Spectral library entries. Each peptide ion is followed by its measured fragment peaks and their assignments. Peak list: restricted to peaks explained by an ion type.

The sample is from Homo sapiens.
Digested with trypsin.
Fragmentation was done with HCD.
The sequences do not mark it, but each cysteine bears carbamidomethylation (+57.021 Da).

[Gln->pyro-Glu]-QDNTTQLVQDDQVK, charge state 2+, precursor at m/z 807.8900
129.102 6 y1-H2O
147.112 18 y1
227.066 6 b2
246.181 8 y2
341.110 19 b3
359.120 14 int(QDD)
374.238 6 y3
424.145 29 b4-H2O
442.155 40 b4
489.265 24 y4
525.194 78 b5-H2O
543.205 19 b5
604.292 35 y5
653.254 22 b6-H2O
654.239 5 b6-NH3
671.260 15 b6
714.334 13 y6-H2O
715.326 42 y6-NH3
732.351 96 y6
784.346 51 b7
831.419 100 y7
927.468 5 y8-NH3
944.503 86 y8
1055.537 26 y9-NH3
1173.610 26 y10
Est. probability: 90%

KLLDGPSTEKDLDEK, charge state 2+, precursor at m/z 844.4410
129.102 100 y1-H2O
130.086 12 y1-NH3
147.113 27 y1
224.175 14 b2-H2O
242.186 17 b2
258.144 46 y2-H2O
276.155 54 y2
337.259 23 b3-H2O
355.269 26 b3
391.181 22 y3
470.296 61 b4
504.266 24 y4
609.794 22 y11++
619.292 21 y5
706.864 11 b13++
723.850 22 y13++
747.387 22 y6
780.391 17 y14++
835.434 12 p-H2O++
835.933 15 p-NH3++
876.426 10 y7
977.477 10 y8
1161.559 30 y10
1184.611 17 b11
1200.574 13 y11-H2O
1218.582 79 y11
1333.607 42 y12
1412.725 26 b13
1446.692 34 y13
1559.777 10 y14
Est. probability: 99%

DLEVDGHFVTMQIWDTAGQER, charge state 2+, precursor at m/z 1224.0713
110.072 14 H immonium
175.120 21 y1
195.089 10 int(GH)
201.124 23 a2
229.119 22 b2
342.158 11 int(GHF)
358.163 26 b3
489.244 27 y4
560.282 19 y5
661.330 100 y6
738.345 48 a7
766.340 71 b7
776.356 37 y7
885.414 21 a8
909.936 14 y15++
910.438 18 y15++ isotope
913.409 65 b8
938.448 21 y16++
962.437 66 y8
1012.479 53 b9
1045.502 9 y18++
1046.000 16 y18++ isotope
1075.521 32 y9
1095.515 12 b10-H2O
1113.529 13 b10
1166.561 12 y20++
1186.560 9 y10-NH3
1203.581 33 y10
1215.572 56 p-NH3++
1244.568 10 b11
1334.623 36 y11
1372.629 19 b12
1435.672 89 y12
1485.710 17 b13
1534.740 58 y13
1681.813 53 y14
1786.822 14 b15
Est. probability: 99%

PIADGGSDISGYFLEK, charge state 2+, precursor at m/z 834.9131
120.081 10 F immonium
129.103 5 y1-H2O
130.087 4 y1-NH3
136.076 8 Y immonium
147.113 8 y1
183.150 100 a2
211.145 36 b2
258.146 10 y2-H2O
261.161 2 int(FL)
276.157 8 y2
282.183 11 b3
308.125 4 int(SGY)
317.111 3 int(DGGS)
368.162 3 int(GYF)
389.241 9 y3
397.210 11 b4
455.194 3 int(SGYF)
536.310 17 y4
699.375 5 y5
713.313 6 b8
756.396 11 y6
843.430 18 y7
956.513 8 y8
970.452 4 b11
1071.539 4 y9
1133.515 2 b12
1158.572 3 y10
1215.593 4 y11
1272.616 10 y12
1387.643 7 y13
1458.682 14 y14
Est. probability: 99%